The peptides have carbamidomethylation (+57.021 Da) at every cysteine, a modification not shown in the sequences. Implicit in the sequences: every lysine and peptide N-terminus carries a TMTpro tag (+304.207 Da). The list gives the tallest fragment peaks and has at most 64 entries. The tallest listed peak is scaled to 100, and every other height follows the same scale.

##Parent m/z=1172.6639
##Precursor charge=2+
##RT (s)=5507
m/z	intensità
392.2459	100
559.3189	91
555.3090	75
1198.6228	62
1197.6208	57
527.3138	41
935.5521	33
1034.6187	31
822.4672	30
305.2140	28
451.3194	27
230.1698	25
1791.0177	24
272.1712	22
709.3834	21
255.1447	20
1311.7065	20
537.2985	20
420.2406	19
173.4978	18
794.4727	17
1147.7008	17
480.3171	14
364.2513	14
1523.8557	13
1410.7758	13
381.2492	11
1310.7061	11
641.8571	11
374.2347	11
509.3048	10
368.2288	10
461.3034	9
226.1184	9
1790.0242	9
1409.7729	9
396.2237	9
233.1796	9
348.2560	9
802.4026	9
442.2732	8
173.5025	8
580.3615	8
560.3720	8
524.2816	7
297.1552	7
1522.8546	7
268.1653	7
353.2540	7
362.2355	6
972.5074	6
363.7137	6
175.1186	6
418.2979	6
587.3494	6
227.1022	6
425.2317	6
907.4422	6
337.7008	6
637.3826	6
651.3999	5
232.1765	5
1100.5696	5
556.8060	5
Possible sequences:
1) SYPGLLVIPQAVQDSSLPR [very strong]
Modified residues: only the fixed ones
Elemental formula: C100[13C]7H175N25[15N]2O31
Intensity explained: 74%
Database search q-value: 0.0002
From protein: SET binding factor 2 (Sbf2, A0A8I6A009)
Position in protein: 1150-1168
Neutral mass: 2343.313 Da
Stretches of unproven order: P3-G4, A11-V12, Q13-D14, S15-L17
What each peak is: y1 = 175.12 | y2 = 272.17 | y5 = 559.32 | y7 = 802.40 | y9 = 972.51 | y10 = 1100.57 | y11 = 1197.62 | y12 = 1310.71 | y13 = 1409.77 | y14 = 1522.85 | y17 = 1790.02 | b1 = 392.25 | b2 = 555.31 | b4 = 709.38 | b5 = 822.47 | b6 = 935.55 | b7 = 1034.62 | b8 = 1147.70 | y2-NH3 = 255.14 | y3-NH3 = 368.23 | b2-H2O = 537.30 | a1 = 364.25 | a2 = 527.31 | a5 = 794.47 | internal PQ = 226.12 | internal PGL = 268.17 | internal PQA = 297.16 | internal PGLL = 381.25 | internal PQAV = 396.22 | internal PGLLV = 480.32 | internal PQAVQ = 524.28 | tag ion = 305.21 | y11 iso1 = 1198.62 | y13 iso1 = 1410.78 | y14 iso1 = 1523.86

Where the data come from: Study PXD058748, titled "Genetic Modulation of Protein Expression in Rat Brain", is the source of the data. This sample is of Rattus norvegicus origin. Experimental condition: material: whole brain. Proteolysis was carried out with trypsin. Mass spectrometer Orbitrap Fusion, fragmentation HCD.